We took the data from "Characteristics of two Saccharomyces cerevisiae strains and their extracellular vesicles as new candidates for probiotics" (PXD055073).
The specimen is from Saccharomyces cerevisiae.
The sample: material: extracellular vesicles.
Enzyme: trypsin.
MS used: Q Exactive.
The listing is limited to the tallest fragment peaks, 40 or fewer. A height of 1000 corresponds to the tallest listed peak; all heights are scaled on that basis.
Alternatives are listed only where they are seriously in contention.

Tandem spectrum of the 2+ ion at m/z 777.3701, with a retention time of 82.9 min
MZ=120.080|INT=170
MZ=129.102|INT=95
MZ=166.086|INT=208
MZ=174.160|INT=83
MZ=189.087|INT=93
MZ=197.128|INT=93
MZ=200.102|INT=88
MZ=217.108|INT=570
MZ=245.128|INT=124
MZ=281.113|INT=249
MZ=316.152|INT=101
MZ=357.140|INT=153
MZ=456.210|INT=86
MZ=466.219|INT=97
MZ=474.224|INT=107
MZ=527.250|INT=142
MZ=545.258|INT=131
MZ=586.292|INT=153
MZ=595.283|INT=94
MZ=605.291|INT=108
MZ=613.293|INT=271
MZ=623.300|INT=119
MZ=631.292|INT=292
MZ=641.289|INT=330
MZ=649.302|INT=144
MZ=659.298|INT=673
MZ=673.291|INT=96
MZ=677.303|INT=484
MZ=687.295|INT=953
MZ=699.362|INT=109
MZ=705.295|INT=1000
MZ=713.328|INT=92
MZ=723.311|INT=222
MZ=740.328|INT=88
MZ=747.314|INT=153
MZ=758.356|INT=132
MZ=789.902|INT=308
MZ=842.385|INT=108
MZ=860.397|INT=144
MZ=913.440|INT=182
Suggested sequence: SASEVASDLAQLTDF (prob. 0.99)
Elemental formula: C66H104N16O27; Protein match: Probable family 17 glucosidase SCW4 (SCW4, P53334); Residues: 149-163; Taxon: Saccharomyces cerevisiae; Precursor neutral mass: 1552.726 Da; Residues whose order the peaks leave open: S1-V5, S7-D8, Q11-T13
Peak annotations: y2 at 281.113; y1 at 166.086; immonium F at 120.080; b8 at 747.314; b4-H2O at 357.140; b9 at 860.397; b6-H2O at 527.250; b6 at 545.258; y5 at 623.300; b9-H2O at 842.385; y5-H2O at 605.291; b5 at 474.224; SEV internal at 316.152; b5-H2O at 456.210